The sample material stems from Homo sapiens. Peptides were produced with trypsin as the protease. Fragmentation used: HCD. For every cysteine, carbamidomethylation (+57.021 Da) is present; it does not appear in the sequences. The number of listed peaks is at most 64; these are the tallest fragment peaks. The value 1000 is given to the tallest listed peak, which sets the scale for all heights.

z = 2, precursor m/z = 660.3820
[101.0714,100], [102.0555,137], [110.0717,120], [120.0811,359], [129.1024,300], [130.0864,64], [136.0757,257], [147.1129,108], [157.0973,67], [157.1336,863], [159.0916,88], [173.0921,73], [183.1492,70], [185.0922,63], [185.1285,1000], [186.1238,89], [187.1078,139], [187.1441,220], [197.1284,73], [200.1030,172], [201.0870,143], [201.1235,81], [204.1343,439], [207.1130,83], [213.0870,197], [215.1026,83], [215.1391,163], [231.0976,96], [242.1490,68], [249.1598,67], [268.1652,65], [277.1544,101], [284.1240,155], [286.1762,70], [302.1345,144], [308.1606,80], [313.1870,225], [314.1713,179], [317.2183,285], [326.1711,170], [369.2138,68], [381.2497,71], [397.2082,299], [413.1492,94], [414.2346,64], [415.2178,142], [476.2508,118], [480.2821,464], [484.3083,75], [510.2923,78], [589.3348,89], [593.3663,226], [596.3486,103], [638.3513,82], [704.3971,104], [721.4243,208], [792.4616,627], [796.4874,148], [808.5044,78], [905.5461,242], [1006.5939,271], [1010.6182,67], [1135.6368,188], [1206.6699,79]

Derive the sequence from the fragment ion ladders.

The precursor, m/z 660.3820 with charge state 2+, has neutral mass 1318.749 Da.

Series: y; read from: C-terminus; start: water plus a proton (19.018):
y1 147.1129: +128.0951 = K
y2 204.1343: +57.0214 = G
y3 317.2183: +113.0840 = L/I
y4 480.2821: +163.0638 = Y
y5 593.3663: +113.0842 = L/I
y6 721.4243: +128.0580 = Q
y7 792.4616: +71.0373 = A
y8 905.5461: +113.0845 = L/I
y9 1006.5939: +101.0478 = T
y10 1135.6368: +129.0429 = E
y11 1206.6699: +71.0331 = A
From the end of the y ladder to the whole peptide (MH+): 113.09 = L/I

For the b series, read from the N-terminus and start from a proton (1.007):
b2 185.1285: +184.1212 = a gap consistent with A + L/I
b3 314.1713: +129.0428 = E
b4 415.2178: +101.0465 = T

For the matched peptide, LAETLAQIYLGK, the calculated mass is 1318.750 Da. The mass differences alone cannot distinguish L from I.

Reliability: 0.99
Annotated peaks:
101.07  Imm-Q
102.06  Imm-E
129.10  y1-H2O
130.09  y1-NH3
136.08  Imm-Y
147.11  y1
157.13  a2
173.09  int(AE-CO)
185.13  b2
186.12  y2-H2O
187.11  y2-NH3
187.14  int(TL-CO)
197.13  int(TL-H2O)
200.10  int(AQ)
201.09  int(AE)
204.13  y2
213.09  int(ET-H2O)
215.14  int(TL)
231.10  int(ET)
242.15  int(QI)
249.16  int(IY-CO)
277.15  int(IY)
284.12  int(AET-H2O)
286.18  a3
302.13  int(AET)
313.19  int(LAQ)
314.17  b3
317.22  y3
397.21  b4-H2O
414.23  int(TLAQ)
415.22  b4
476.25  int(AQIY)
480.28  y4
510.29  b5-H2O
593.37  y5
704.40  y6-NH3
721.42  y6
792.46  y7
905.55  y8
1006.59  y9
1135.64  y10
1206.67  y11